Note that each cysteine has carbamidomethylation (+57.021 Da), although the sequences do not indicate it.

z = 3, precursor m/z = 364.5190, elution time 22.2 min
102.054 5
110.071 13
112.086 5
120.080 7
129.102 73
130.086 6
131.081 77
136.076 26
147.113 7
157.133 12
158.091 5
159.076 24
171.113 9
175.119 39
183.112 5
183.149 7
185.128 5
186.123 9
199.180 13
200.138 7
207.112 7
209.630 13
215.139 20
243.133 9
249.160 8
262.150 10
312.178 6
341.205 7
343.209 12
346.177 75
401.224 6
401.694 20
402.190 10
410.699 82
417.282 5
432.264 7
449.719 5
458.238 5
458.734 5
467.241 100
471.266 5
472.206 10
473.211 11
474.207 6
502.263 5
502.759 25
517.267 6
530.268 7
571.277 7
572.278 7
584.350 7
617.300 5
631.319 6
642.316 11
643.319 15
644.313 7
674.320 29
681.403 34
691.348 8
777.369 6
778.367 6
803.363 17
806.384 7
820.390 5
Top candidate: SALEGSERSR
Confidence: firm, 99%
Modified residues: none | Elemental formula: C42H74N16O18 | Monoisotopic mass: 1090.5367 Da | Share of listed intensity explained: 61% | Bonds covered: 7 of 9 | Order not fixed by the main ion series: G5-E7
Peaks accounted for:
102.054,imm E
112.086,imm R-17
131.081,a2
157.133,int. AL-28
158.091,y1-17
159.076,b2
175.119,y1
185.128,int. AL
209.630,y3^2
215.139,int. LE-28
243.133,int. LE
262.150,y2
346.177,y6^2
401.224,y3-17
401.694,y7-18^2
402.190,y7-17^2
410.699,y7^2
458.238,y8-18^2
467.241,y8^2
502.759,y9^2
530.268,y4-17
617.300,y5-17
674.320,y6-17
691.348,y6
803.363,y7-17
820.390,y7
Likely co-fragmented peptide: LIGKPLQPAR [z=3] - y3 343.209, y4 471.266, y5 584.350, y6 681.403

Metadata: Sample details: run type: standard. Frag. method: HCD. The sample consists of synthetic peptides.